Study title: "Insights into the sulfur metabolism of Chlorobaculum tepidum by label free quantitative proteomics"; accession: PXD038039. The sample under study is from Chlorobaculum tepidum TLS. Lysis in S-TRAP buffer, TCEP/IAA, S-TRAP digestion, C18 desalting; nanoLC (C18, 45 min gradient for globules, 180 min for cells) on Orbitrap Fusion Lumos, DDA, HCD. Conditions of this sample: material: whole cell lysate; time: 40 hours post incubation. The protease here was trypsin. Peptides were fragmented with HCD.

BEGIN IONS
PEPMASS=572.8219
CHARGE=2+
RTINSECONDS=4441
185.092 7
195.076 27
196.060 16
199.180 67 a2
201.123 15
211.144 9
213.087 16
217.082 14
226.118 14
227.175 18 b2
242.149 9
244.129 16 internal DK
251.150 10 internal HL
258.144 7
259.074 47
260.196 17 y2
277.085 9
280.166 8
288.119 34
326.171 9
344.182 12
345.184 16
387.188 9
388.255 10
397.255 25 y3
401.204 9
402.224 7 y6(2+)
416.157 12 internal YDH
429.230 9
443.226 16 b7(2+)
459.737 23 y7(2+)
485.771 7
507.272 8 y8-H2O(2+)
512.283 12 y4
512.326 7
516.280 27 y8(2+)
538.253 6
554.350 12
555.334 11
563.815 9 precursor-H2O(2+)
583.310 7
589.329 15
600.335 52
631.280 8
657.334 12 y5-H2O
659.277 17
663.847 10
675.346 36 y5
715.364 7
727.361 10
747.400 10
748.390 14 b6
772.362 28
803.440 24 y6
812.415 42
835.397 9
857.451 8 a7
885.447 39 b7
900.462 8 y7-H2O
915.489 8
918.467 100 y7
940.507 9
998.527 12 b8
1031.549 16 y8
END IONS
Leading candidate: LLDKYDHLK
Est. probability: 99%
Error: +0.4 ppm | Protein match: C4-type zinc ribbon domain-containing protein (CT1375, Q8KCN8) | Precursor neutral mass: 1143.629 Da
Probably co-isolated: EM[+15.9949]ISEAVKPDPDLQK (3+), giving 277.09 is b2, 388.26 is y3, 600.34 is y5, 715.36 is y6, 812.42 is y7, 940.51 is y8